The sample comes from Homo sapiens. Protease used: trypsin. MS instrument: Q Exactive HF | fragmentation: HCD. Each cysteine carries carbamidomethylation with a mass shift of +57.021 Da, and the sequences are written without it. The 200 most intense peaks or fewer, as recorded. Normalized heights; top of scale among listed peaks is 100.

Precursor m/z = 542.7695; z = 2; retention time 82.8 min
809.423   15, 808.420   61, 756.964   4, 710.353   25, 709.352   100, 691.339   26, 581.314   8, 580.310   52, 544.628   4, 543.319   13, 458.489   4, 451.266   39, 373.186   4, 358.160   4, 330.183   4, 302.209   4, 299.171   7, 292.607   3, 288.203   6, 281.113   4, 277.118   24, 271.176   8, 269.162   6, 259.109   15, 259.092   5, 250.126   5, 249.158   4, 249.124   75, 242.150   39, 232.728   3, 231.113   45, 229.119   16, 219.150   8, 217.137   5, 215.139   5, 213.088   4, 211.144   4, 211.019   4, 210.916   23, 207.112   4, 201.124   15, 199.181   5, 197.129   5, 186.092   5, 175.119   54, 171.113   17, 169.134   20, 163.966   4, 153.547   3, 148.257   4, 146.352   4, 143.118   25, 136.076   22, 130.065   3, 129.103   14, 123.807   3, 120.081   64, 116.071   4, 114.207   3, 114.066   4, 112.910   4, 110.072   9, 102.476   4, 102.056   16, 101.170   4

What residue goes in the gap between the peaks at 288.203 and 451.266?
Gap of 163.063 observed, consistent with residue mass 163.063 for tyrosine (Y).

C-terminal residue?
Arginine (R)

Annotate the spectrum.
175.12	y1 +R
288.20	y2 +L
451.27	y3 +Y
580.31	y4 +E
709.35	y5 +E
808.42	y6 +V
277.12	b2 +EF
271.18	y2-17
691.34	y5-18
259.11	b2-18
102.06	a1
249.12	a2
201.12	VE-28 internal
229.12	VE internal
259.09	EE internal
358.16	VEE internal
120.08	immonium F
136.08	immonium Y
250.13	a2 M+1
581.31	y4 M+1
710.35	y5 M+1
809.42	y6 M+1

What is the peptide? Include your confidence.
EFVEEYLR
Assignment confidence: confident, 99%
Runners-up: nothing close

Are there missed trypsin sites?
Count: 0.